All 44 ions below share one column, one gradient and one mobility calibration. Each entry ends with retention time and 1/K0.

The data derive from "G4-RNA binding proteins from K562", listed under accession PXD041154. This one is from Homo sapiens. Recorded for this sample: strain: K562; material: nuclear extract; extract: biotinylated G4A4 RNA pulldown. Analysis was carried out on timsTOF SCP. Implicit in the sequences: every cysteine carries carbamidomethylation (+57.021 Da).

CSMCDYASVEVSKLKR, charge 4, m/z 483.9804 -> 1/K0 0.760, RT 23.7 min
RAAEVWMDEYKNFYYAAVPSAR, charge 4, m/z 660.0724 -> 1/K0 0.903, RT 34.9 min
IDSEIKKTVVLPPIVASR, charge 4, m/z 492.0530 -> 1/K0 0.857, RT 24.9 min
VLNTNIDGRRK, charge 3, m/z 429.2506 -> 1/K0 0.708, RT 9.5 min
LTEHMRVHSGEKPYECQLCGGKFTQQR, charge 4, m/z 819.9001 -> 1/K0 1.007, RT 15.3 min
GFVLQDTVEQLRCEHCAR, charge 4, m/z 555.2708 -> 1/K0 0.806, RT 27.9 min
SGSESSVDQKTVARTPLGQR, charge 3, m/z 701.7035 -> 1/K0 0.945, RT 13.5 min
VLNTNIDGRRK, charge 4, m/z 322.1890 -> 1/K0 0.638, RT 9.5 min
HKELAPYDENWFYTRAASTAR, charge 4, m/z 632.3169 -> 1/K0 0.902, RT 24.8 min
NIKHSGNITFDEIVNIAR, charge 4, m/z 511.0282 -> 1/K0 0.815, RT 30.1 min
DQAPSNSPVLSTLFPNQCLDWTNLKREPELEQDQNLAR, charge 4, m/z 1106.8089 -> 1/K0 0.994, RT 39.0 min
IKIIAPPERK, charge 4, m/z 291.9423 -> 1/K0 0.646, RT 13.4 min
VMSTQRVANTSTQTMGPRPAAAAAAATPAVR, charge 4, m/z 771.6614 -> 1/K0 1.012, RT 17.7 min
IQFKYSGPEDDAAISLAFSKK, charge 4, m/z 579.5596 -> 1/K0 0.869, RT 29.8 min
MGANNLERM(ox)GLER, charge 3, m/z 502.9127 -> 1/K0 0.795, RT 15.7 min
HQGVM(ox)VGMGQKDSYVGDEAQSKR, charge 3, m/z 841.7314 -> 1/K0 1.058, RT 13.6 min
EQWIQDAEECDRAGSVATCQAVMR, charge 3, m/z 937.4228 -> 1/K0 0.987, RT 27.0 min
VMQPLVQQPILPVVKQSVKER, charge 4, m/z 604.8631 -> 1/K0 0.897, RT 26.4 min
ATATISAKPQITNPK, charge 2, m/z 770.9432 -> 1/K0 1.079, RT 13.8 min
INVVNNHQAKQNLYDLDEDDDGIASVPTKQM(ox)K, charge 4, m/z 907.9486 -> 1/K0 1.021, RT 21.9 min
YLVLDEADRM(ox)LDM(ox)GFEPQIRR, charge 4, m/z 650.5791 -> 1/K0 0.899, RT 30.7 min
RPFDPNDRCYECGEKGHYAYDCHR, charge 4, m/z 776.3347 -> 1/K0 0.938, RT 14.3 min
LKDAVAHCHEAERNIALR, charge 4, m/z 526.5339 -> 1/K0 0.833, RT 12.2 min
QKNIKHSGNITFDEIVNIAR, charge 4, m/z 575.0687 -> 1/K0 0.864, RT 26.9 min
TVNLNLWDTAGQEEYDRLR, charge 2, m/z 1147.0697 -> 1/K0 1.253, RT 33.4 min
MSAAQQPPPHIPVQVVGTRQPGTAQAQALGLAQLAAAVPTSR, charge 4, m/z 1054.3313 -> 1/K0 1.204, RT 33.9 min
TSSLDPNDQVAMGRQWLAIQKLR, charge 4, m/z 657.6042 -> 1/K0 0.905, RT 31.6 min
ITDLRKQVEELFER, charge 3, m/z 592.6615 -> 1/K0 0.820, RT 35.2 min
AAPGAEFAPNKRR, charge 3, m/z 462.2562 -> 1/K0 0.726, RT 10.5 min
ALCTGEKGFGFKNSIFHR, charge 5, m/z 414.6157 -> 1/K0 0.759, RT 22.5 min
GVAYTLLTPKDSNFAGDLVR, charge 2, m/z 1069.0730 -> 1/K0 1.238, RT 32.4 min
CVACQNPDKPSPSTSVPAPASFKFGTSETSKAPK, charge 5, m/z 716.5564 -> 1/K0 0.986, RT 19.8 min
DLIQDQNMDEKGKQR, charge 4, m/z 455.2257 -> 1/K0 0.749, RT 13.4 min
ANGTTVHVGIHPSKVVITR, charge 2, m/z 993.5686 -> 1/K0 1.153, RT 15.9 min
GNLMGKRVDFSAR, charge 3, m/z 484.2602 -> 1/K0 0.806, RT 17.1 min
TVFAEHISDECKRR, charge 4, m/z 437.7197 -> 1/K0 0.702, RT 13.2 min
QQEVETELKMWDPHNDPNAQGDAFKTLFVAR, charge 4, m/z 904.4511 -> 1/K0 0.986, RT 34.7 min
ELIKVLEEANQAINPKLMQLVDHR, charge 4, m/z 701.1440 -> 1/K0 0.923, RT 39.7 min
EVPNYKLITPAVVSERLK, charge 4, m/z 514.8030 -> 1/K0 0.863, RT 27.7 min
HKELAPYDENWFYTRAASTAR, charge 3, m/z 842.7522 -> 1/K0 1.033, RT 24.8 min
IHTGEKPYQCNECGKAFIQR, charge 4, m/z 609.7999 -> 1/K0 0.905, RT 14.1 min
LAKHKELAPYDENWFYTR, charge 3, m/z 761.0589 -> 1/K0 0.908, RT 24.1 min
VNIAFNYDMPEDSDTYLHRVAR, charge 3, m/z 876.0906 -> 1/K0 0.980, RT 29.4 min
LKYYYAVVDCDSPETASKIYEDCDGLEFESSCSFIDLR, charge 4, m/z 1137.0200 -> 1/K0 1.002, RT 37.7 min